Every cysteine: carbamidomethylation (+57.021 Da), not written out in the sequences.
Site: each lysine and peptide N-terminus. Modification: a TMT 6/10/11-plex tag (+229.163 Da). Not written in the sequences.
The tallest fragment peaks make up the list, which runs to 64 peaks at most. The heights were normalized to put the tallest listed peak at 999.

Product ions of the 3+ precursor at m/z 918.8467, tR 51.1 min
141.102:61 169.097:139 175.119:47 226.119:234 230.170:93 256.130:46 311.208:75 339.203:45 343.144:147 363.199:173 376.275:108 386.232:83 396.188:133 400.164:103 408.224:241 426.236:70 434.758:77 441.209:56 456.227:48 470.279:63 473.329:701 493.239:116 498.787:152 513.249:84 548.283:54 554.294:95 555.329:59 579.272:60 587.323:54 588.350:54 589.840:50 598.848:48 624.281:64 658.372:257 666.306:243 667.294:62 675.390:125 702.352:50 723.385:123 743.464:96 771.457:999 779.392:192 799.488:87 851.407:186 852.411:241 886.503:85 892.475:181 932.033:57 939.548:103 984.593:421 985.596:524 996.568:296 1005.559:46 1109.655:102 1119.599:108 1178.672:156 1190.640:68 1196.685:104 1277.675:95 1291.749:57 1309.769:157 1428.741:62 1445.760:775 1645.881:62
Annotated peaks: 141.102: int(PA-CO); 169.097: int(PA); 175.119: y1; 226.119: int(PAG); 230.170: tag ion; 256.130: int(PAS); 339.203: int(LPAG); 363.199: y3; 426.236: int(PAGIS); 441.209: int(PASAN); 554.294: int(PASANL); 579.272: y5; 658.372: b5; 666.306: y6; 723.385: y14++; 743.464: a6; 771.457: b6; 779.392: y7; 892.475: y8; 939.548: b8; 996.568: b9; 1005.559: y9; 1109.655: b10; 1119.599: y10; 1178.672: b11-H2O; 1190.640: y11; 1196.685: b11; 1277.675: y12; 1291.749: b12-H2O; 1309.769: b12; 1428.741: y14-NH3; 1445.760: y14; 1645.881: y16
Best candidate: VGASNLPAGISLPASANLLLSTDSTR
Conf.: near certain, 99%
Elemental formula: C116[13C]4H205N32[15N]O40
Precursor mass error: +2.1 ppm
Explained intensity: 55%
Bonds covered: 17 of 25
Taxon: Rattus norvegicus
Residues the ladder does not order: V1-N5, P7-A8, P13-A14, T22-D23, S24-T25

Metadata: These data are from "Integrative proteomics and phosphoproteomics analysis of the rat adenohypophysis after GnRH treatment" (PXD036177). Species of origin: Rattus norvegicus. Experimental condition: material: adenohypophysis; multiplexed conditions: negative control and GnRH (gonadorelin) treated. Proteins were cut into peptides with trypsin. Peptides were fragmented with HCD and the spectra were recorded on Q Exactive HF.